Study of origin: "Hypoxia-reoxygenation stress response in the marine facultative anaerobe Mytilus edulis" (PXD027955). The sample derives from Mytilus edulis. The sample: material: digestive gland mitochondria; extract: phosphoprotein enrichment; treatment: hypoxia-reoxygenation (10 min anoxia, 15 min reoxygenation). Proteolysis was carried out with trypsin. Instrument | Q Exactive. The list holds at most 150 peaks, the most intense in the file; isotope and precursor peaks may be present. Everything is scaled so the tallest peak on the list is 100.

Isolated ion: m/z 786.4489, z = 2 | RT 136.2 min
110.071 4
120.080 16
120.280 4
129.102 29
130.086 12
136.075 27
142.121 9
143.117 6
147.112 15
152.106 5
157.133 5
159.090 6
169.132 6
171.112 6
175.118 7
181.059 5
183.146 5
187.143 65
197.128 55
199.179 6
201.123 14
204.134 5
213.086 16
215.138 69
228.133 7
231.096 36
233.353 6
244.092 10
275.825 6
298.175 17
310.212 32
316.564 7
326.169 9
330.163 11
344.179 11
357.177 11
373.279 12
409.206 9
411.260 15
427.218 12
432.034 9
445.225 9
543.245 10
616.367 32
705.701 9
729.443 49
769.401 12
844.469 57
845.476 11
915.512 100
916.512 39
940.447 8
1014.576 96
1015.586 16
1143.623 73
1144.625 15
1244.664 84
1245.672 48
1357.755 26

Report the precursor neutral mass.
Neutral mass = 2 × (m/z − 1.00728) = 1570.883 Da.

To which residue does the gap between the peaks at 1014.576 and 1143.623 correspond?
Here the gap is 129.047, a match for glutamate (E) with its residue mass of 129.043.

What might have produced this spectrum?
#1 LTLTEVADLNELLK	confident, 99%

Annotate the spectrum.
y_1 (147.11), y_3 (373.28), y_5 (616.37), y_6 (729.44), y_7 (844.47), y_8 (915.51), y_9 (1014.58), y_10 (1143.62), y_11 (1244.66), y_12 (1357.76), b_2 (215.14), y_1-H2O (129.10), y_1-NH3 (130.09), b_2-H2O (197.13), b_3-H2O (310.21), b_4-H2O (411.26), a_2 (187.14), internal-VA-CO (143.12), internal-VA (171.11), internal-TE-H2O (213.09), internal-LN (228.13), internal-TE (231.10), internal-NE (244.09), internal-LTE-H2O (326.17), internal-TEV (330.16), internal-LTE (344.18), internal-LNE (357.18), internal-TLTE (445.23), y_7 M+1 (845.48), y_8 M+1 (916.51), y_9 M+1 (1015.59), y_10 M+1 (1144.63), y_11 M+1 (1245.67)

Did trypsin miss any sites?
Zero missed sites.

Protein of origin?
Large ribosomal subunit protein bL12m (MEDL_32114, A0A8S3SKF7), residues 67 to 80 (not unique: other genes encoding it, 1).

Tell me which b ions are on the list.
b2.

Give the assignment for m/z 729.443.
Peak at m/z 729.443, assigned y_6: the last 6 residues (LNELLK), charge 1+.